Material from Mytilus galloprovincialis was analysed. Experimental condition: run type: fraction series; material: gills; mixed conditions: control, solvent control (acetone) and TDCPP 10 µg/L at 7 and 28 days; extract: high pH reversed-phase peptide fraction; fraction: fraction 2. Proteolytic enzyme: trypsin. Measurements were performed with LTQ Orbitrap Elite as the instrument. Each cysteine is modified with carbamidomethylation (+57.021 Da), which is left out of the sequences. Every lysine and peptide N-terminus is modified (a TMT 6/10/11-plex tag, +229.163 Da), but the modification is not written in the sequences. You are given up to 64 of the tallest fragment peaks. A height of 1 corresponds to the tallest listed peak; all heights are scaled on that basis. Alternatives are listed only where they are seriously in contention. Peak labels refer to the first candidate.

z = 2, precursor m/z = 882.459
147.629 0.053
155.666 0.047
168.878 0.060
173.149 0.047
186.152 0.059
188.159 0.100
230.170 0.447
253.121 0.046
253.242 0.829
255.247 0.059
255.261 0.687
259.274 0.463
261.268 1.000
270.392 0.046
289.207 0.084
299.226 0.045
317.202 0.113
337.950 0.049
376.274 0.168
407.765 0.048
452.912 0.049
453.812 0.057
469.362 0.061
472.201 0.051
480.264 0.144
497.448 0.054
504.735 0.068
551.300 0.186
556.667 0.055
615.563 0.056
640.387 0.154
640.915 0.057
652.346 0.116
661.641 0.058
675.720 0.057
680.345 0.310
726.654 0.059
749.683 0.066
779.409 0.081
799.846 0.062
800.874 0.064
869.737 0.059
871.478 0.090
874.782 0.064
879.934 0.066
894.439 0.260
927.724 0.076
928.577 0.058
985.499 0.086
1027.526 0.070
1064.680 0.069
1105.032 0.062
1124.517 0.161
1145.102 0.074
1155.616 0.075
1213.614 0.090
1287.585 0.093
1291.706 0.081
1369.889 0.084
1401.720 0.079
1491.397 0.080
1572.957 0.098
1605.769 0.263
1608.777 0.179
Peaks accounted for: 230.170: intact tag; 680.345: b4; 894.439: b6; 551.300: b3; 376.274: y1; 1124.517: b8; 640.387: y3; 480.264: b2; 652.346: a4; 317.202: b1; 1287.585: b9; 1213.614: y8; 985.499: y6; 289.207: a1; 779.409: b5
Plausible peptides:
1) SYAEVDTEYTK, 99%
PTMs: only the fixed ones
Formula: C73[13C]8H124N14[15N]2O27
From protein: TNF ligand-like 1 (A0A0C5PIY0)
Protein positions: 82-92
Protein's organism: Mytilus galloprovincialis